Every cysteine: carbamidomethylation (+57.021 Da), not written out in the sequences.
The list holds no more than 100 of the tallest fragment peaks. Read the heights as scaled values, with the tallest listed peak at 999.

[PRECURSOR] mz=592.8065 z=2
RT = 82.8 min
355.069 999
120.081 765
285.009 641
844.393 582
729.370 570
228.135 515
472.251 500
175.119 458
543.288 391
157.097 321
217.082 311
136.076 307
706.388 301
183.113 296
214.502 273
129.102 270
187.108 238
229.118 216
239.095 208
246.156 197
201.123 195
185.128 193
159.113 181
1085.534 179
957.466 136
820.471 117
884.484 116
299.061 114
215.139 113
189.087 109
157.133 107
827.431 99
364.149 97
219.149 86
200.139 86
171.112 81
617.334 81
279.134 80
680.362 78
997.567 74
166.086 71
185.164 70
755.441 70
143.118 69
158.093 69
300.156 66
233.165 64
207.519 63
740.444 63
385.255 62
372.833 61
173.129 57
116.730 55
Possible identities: {"VGALDWAPEAR": 0.99}
Mass error: -0.1 ppm
Bonds covered: 9 of 10
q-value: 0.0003
Observed mass: 1183.598 Da
Order not fixed by the main ion series: P8-E9
Annotated peaks:
- 844.393: y7+
- 729.370: y6+
- 228.135: b3+
- 472.251: y4+
- 175.119: y1+
- 543.288: y5+
- 157.097: b2+
- 129.102: a2+
- 246.156: y2+
- 1085.534: y10+
- 200.139: a3+
- 158.093: y1-NH3+
- 300.156: ALD internal

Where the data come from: Protein cleavage by trypsin. Measured on Q Exactive HF.